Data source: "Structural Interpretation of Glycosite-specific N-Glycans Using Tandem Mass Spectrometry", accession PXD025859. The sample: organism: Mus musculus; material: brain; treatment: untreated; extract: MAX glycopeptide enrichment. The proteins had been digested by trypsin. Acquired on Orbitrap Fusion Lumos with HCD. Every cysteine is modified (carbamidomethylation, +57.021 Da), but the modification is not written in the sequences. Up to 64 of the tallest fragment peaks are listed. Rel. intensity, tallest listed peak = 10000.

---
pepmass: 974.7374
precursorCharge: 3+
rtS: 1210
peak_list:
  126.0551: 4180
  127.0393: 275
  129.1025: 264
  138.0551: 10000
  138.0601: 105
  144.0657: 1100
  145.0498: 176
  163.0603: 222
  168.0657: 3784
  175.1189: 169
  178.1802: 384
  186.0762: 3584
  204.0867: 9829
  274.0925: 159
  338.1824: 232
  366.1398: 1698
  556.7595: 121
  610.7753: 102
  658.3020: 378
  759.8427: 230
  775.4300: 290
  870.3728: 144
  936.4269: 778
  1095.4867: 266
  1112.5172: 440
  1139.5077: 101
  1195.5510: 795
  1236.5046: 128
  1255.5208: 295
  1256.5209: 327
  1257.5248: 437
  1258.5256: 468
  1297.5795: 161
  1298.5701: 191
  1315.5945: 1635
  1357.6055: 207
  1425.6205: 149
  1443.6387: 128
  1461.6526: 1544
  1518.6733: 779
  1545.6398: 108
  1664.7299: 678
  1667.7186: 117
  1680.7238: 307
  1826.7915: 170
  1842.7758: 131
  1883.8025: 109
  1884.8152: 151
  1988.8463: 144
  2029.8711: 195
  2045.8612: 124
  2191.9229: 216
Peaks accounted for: y1 = 175.1189, y2 = 338.1824, y7 = 870.3728, oxonium HexNAc fragment = 138.0551, oxonium HexNAc fragment = 144.0657, oxonium HexNAc-2H2O = 168.0657, oxonium HexNAc-H2O = 186.0762, oxonium HexNAc = 204.0867, oxonium HexHexNAc = 366.1398, Y0++ = 556.7595, Y1++ = 658.3020, Y2++ = 759.8427, Y0 = 1112.5172, Y1 = 1315.5945, Y1+Fuc = 1461.6526, Y2 = 1518.6733, Y2+Fuc = 1664.7299, Y3 = 1680.7238, Y4 = 1842.7758
Ranking:
#1 KN[+1809.6661]ASNMEYR, probability 90%
Modifications: an N-glycan of composition HexNAc5Hex4Fuc1 on N2
Formula: C115H188N20O65S
Monoisotopic mass: 2921.1741 Da
Mass error: +5.6 ppm
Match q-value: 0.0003
Residues whose order the peaks leave open: K1-N2, A3-E7